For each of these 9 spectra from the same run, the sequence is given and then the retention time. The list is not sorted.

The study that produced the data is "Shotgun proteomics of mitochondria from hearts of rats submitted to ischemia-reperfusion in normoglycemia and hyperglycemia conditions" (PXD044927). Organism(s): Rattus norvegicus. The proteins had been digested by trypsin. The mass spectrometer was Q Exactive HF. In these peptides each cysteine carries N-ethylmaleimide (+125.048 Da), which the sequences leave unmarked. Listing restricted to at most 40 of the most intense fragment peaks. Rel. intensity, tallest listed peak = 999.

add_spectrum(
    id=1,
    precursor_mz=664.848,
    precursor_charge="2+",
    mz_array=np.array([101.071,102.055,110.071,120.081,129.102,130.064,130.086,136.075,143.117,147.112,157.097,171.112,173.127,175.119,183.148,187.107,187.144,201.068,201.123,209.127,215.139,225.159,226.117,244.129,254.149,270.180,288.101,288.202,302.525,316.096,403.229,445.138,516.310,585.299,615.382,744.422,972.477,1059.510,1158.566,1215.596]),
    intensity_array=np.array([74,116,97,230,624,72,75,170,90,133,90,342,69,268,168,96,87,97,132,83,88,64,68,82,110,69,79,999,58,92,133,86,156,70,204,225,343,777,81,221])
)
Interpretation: LGVSCEVIDLR
Certainty: confident, 99%
Close rivals: nothing close
Annotated peaks: y2 288.202 | y8 1059.510 | internal GV-CO 129.102 | y7 972.477 | b2 171.112 | y1 175.119 | y6 744.422 | y10 1215.596 | y5 615.382 | y4 516.310 | y3 403.229 | Imm-E 102.055 | internal VS 187.107 | internal SC 316.096 | a2 143.117 | internal GV 157.097 | internal SCE 445.138 | internal GVS 244.129 | internal SC-CO 288.101 | b3 270.180 | internal GVS-H2O 226.117
Eluted at 73.3 min

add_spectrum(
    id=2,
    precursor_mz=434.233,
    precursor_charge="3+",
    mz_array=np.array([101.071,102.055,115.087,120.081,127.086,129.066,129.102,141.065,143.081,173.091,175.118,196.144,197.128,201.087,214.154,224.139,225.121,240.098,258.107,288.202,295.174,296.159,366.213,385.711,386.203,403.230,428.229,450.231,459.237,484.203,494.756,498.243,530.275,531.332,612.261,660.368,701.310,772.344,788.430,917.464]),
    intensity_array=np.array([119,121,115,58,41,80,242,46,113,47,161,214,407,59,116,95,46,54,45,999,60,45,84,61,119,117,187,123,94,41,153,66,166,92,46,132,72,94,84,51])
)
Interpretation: QLAAEQEKDIR
Certainty: confident, 99%
Close rivals: nothing close
Annotated peaks: y2 288.202 | precursor-H2O+++ 428.229 | y9++ 530.275 | y1 175.118 | y8++ 494.756 | y5 660.368 | y7-H2O++ 450.231 | Imm-E 102.055 | a1 101.071 | y3-NH3 386.203 | y3 403.230 | a2 214.154 | internal AA-CO 115.087 | internal AA 143.081 | b2-H2O 224.139 | y7++ 459.237 | y4 531.332 | y6 788.430 | b4-H2O 366.213 | b9-H2O++ 498.243 | y6-H2O++ 385.711 | b3-H2O 295.174 | internal AE 201.087 | internal EQ-H2O 240.098 | y7 917.464 | internal AE-CO 173.091 | b2-NH3 225.121 | internal EQ 258.107 | b3-NH3 296.159
Eluted at 15.1 min

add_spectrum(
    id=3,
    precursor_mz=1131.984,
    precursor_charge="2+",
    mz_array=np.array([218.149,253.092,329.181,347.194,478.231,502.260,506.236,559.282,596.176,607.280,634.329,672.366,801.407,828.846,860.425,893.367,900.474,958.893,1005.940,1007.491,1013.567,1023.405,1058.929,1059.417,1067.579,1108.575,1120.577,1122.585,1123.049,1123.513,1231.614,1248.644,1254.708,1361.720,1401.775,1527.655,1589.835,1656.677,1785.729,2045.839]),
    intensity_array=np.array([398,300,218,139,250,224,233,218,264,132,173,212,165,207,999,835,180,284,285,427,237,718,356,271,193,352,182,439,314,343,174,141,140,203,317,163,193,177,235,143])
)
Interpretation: HDCDLLREQYEEEMEAK
Certainty: confident, 99%
Close rivals: nothing close
Annotated peaks: b13++ 893.367 | b15++ 1023.405 | y2 218.149 | b16++ 1058.929 | b2 253.092 | y15++ 1005.940 | b14++ 958.893 | b4 596.176 | y4 478.231 | b13 1785.729 | y3-H2O 329.181 | b12++ 828.846 | b12 1656.677 | b11 1527.655 | b15 2045.839 | y3 347.194 | y5 607.280
Probably co-isolated: KSQASGIEVIQLFPEKGNMGK (2+, m/z 1131.10): b5 502.260 | y5 506.236 | b6 559.282 | y6 634.329 | b7 672.366 | b8 801.407 | y8 860.425 | b9 900.474 | y9 1007.491 | y10 1120.577 | y11 1248.644 | b12 1254.708 | y12 1361.720 | b13 1401.775 | y14 1589.835
Eluted at 53.6 min

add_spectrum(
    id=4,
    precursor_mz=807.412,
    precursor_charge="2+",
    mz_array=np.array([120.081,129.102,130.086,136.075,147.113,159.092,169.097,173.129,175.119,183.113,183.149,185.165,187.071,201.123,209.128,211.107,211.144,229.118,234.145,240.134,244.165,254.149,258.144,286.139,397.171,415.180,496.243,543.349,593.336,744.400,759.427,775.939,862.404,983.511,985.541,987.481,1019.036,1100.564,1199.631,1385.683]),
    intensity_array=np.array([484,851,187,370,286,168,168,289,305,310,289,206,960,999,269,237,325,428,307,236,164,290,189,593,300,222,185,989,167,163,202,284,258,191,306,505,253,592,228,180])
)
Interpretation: EVGEVLCTDPLVSK
Certainty: confident, 99%
Close rivals: nothing close
Annotated peaks: a2 201.123 | y5 543.349 | internal GE 187.071 | y1-H2O 129.102 | b3 286.139 | y9 1100.564 | y8 987.481 | b2 229.118 | internal PL 211.144 | y2 234.145 | b4-H2O 397.171 | internal PL-CO 183.149 | y1 147.113 | b2-H2O 211.107 | y10 1199.631 | b4 415.180 | y7 759.427 | a3 258.144 | y1-NH3 130.086 | b5-H2O 496.243
Eluted at 71.2 min

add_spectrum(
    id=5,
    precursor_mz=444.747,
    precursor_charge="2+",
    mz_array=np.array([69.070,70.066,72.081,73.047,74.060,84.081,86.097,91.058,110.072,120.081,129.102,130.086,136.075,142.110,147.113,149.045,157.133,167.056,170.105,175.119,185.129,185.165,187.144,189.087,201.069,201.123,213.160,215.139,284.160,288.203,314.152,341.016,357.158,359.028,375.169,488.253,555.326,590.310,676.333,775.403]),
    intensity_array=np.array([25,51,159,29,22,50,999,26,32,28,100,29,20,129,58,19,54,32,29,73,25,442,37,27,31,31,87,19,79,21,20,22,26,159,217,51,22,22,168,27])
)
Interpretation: IVSTLCK
Certainty: confident, 99%
Close rivals: nothing close
Annotated peaks: Imm-L/I 86.097 | a2 185.165 | y2 375.169 | y5 676.333 | Imm-V 72.081 | y1-H2O 129.102 | b2 213.160 | y1 147.113 | y3 488.253 | Imm-K-NH3 84.081 | internal TL-CO 187.144 | y1-NH3 130.086 | y6 775.403 | internal ST 189.087 | y2-H2O 357.158 | Imm-T 74.060 | internal TL 215.139
Eluted at 36.4 min

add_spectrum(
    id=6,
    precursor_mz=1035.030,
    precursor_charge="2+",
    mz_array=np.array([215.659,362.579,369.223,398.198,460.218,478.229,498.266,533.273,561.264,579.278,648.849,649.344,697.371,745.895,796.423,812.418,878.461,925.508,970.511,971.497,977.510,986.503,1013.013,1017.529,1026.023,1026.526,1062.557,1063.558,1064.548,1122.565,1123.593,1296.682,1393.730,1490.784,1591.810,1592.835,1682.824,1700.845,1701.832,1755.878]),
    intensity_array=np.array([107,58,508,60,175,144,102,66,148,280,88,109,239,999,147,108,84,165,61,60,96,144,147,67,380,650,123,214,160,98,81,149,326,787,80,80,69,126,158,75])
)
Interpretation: EGKYTPPPHHLGKEEPRP
Certainty: confident, 99%
Close rivals: nothing close
Annotated peaks: y13++ 745.895 | y13 1490.784 | precursor-NH3++ 1026.526 | y3 369.223 | precursor-H2O++ 1026.023 | y12 1393.730 | b5 579.278 | y12++ 697.371 | b4-H2O 460.218 | y8 925.508 | y11 1296.682 | b5-H2O 561.264 | y14++ 796.423 | b4 478.229 | b15 1700.845 | y9 1062.557 | y7 812.418 | y4 498.266 | b17++ 977.510 | y11++ 648.849 | b15-H2O 1682.824 | y17++ 970.511
Eluted at 12.4 min

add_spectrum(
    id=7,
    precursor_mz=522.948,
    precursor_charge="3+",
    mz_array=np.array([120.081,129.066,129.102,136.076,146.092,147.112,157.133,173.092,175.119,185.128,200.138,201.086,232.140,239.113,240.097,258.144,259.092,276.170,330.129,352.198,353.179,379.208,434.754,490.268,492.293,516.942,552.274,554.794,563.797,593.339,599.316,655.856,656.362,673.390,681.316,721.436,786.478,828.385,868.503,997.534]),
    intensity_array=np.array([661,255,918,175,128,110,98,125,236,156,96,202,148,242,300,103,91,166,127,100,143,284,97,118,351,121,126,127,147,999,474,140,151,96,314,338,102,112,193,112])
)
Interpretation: QQIAEEFKTLFGR
Certainty: confident, 99%
Close rivals: nothing close
Annotated peaks: y5 593.339 | Imm-F 120.081 | y10++ 599.316 | y4 492.293 | y6 721.436 | b6-H2O 681.316 | b2-NH3 240.097 | y3 379.208 | b2-H2O 239.113 | y1 175.119 | internal AE 201.086 | y7 868.503 | internal FK 276.170 | internal IA 185.128 | y11++ 13C 656.362 | y2 232.140 | y9++ 563.797 | b3-NH3 353.179 | y11++ 655.856 | y9-H2O++ 554.794 | internal AEE 330.129 | b5-H2O 552.274 | internal AE-CO 173.092 | precursor-H2O+++ 516.942 | y8-H2O++ 490.268 | b7-H2O 828.385 | b3-H2O 352.198 | internal IA-CO 157.133 | y7++ 434.754 | internal EE 259.092
Eluted at 68.5 min

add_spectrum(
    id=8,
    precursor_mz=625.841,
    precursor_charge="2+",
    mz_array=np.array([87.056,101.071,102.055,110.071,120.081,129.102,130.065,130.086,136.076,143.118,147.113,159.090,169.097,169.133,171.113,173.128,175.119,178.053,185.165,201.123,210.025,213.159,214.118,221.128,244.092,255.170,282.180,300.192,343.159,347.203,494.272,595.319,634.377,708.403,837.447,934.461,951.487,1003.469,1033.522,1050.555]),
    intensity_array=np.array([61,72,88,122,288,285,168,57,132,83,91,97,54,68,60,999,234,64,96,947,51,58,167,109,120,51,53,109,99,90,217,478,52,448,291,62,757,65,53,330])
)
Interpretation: SLVNELTFTAR
Certainty: confident, 99%
Close rivals: nothing close
Annotated peaks: a2 173.128 | b2 201.123 | y8 951.487 | y5 595.319 | y6 708.403 | y9 1050.555 | y7 837.447 | Imm-F 120.081 | y1 175.119 | y4 494.272 | internal VN 214.118 | internal NE 244.092 | b3 300.192 | internal VNE 343.159 | internal LV-CO 185.165 | y3 347.203 | Imm-E 102.055 | y8-NH3 934.461 | Imm-N 87.056 | internal LV 213.159 | b3-H2O 282.180 | y9-NH3 1033.522
Eluted at 64.8 min

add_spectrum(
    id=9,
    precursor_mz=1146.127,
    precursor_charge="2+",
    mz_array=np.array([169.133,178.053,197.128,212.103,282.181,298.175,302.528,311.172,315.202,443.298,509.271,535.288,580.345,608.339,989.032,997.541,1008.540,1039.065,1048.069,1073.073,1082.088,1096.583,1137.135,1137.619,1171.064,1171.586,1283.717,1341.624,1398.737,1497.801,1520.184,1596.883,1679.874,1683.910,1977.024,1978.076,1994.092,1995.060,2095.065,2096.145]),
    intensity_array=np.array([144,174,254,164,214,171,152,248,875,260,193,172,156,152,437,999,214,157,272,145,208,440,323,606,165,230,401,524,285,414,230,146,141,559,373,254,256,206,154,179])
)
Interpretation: VPTPNVSVVDLTCRLEKPAK
Certainty: confident, 99%
Close rivals: nothing close
Annotated peaks: y17++ 997.541 | y3 315.202 | precursor-NH3++ 1137.619 | y14 1683.910 | y19++ 1096.583 | b17++ 989.032 | y12 1497.801 | y10 1283.717 | b17 1977.024 | precursor-H2O++ 1137.135 | y11 1398.737 | y18++ 1048.069 | y4 443.298 | y17 1994.092 | b2 197.128 | internal PNV 311.172 | b10 1008.540 | b5 509.271 | b3 298.175 | internal PN 212.103 | y18-H2O++ 1039.065 | a6 580.345 | b6 608.339 | y13 1596.883 | b19++ 1073.073 | a2 169.133
Eluted at 60.5 min